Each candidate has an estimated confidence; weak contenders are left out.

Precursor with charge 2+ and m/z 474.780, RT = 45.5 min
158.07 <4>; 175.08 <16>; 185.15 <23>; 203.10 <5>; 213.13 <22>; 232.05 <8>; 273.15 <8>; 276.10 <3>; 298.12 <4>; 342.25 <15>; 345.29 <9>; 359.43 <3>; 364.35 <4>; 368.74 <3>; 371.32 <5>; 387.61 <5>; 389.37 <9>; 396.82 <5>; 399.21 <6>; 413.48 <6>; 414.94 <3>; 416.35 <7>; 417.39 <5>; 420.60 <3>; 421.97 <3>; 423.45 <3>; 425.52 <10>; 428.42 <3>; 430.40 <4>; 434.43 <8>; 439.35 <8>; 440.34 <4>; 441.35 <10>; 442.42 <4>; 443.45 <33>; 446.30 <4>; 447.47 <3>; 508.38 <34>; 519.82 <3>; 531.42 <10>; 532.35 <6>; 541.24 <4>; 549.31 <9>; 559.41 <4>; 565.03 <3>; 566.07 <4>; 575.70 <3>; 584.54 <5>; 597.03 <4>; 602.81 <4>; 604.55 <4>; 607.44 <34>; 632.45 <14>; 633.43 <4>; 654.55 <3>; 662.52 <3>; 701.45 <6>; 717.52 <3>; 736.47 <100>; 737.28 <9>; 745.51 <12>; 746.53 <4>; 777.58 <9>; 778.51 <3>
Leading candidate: VIEVYLGR (0.99)
PTMs: none
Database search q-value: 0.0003
Peak annotations: 175.08 is y1; 232.05 is y2; 345.29 is y3; 508.38 is y4; 607.44 is y5; 736.47 is y6; 425.52 is y7(2+); 213.13 is b2; 342.25 is b3; 441.35 is b4; 717.52 is b6; 185.15 is a2; 442.42 is b4 13C; 737.28 is y6 13C

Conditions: Proteins were proteolysed with trypsin. Low-resolution MS/MS; allow 0.5 m/z on fragment masses.